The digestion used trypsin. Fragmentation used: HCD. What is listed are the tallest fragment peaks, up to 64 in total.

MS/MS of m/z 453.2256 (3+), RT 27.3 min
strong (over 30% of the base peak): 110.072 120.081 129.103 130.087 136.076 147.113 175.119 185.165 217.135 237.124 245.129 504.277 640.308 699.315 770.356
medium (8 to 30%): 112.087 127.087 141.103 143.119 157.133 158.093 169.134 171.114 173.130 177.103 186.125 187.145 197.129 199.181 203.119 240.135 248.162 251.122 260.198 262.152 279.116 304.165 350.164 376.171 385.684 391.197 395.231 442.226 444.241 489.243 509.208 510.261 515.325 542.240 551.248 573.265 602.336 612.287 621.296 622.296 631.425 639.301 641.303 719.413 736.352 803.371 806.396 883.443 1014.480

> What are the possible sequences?
VPFMIASGNHER (confidence 99%)

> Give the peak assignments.
y1+ = 175.12, y2+ = 304.17, y5+ = 612.29, y6+ = 699.32, y6++ = 350.16, y7+ = 770.36, y7++ = 385.68, y8+ = 883.44, y8++ = 442.23, y9+ = 1014.48, b2+ = 197.13, y1-NH3+ = 158.09, y11-NH3++ = 621.30, a2+ = 169.13, internal PFM = 376.17, immonium H = 110.07, immonium R-NH3 = 112.09, immonium F = 120.08